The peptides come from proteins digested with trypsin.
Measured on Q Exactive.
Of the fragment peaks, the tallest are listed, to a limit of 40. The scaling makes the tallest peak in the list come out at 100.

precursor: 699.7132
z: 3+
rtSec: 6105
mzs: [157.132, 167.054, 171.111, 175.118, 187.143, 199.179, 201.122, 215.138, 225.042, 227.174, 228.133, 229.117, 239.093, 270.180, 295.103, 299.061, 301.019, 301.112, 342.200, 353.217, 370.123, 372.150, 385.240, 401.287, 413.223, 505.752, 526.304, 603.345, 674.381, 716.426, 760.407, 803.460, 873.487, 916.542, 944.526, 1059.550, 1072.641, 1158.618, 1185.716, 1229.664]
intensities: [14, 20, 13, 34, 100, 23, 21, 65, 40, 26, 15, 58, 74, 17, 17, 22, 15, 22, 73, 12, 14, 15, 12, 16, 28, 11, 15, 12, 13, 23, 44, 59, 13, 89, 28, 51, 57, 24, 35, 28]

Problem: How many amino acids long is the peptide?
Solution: 19 residues long.

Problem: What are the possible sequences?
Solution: {"IDILLNGEAVDALSFITHR": "confident"}

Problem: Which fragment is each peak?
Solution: 175.118: y1 | 201.122: a2 | 229.117: b2 | 301.112: int(NGE) | 342.200: b3 | 372.150: int(NGEA) | 413.223: y3 | 526.304: y4 | 760.407: y6 | 873.487: y7 | 944.526: y8 | 1059.550: y9 | 1158.618: y10 | 1229.664: y11
Another precursor seems to contribute: TIIGVLSISDLLR [z=2] - 215.138: b2 | 385.240: b4 | 401.287: y3 | 603.345: y5 | 716.426: y6 | 803.460: y7 | 916.542: y8 | 1185.716: y11